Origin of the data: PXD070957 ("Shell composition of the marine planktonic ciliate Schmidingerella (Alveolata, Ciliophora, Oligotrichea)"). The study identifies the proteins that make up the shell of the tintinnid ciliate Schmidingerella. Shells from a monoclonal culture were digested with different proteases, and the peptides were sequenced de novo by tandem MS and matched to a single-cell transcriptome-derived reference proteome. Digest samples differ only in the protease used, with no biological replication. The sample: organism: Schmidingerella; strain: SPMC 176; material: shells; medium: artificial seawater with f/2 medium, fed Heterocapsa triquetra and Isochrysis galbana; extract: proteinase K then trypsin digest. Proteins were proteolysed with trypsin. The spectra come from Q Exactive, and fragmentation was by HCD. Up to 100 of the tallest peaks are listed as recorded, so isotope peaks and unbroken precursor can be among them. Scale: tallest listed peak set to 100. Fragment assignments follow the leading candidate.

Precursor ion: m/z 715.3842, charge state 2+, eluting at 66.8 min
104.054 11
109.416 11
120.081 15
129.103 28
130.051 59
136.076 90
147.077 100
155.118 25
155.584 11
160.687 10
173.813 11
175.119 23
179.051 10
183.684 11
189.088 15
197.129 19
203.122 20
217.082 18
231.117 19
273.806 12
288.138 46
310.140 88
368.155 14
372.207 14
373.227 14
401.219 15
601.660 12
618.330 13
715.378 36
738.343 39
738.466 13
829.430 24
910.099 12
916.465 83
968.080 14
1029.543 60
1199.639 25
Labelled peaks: 175.119 y1 | 916.465 y8 | 1029.543 y9 | 1199.639 y11 | 231.117 b2 | 288.138 b3 | 401.219 b4 | 829.430 b8 | 203.122 a2 | 373.227 a4 | 104.054 Imm-M
Leading candidate: VMGLLSNNNQALR (confident, 99%)
Chemical formula: C59H104N20O19S; Calculated monoisotopic mass: 1428.7507 Da; Explained intensity: 33%; Bond coverage: 6 of 12; Precursor neutral mass: 1428.754 Da; Peptide ends: one end was not made by the enzyme; Residues whose order the peaks leave open: V1-M2, S6-N8, N9-L12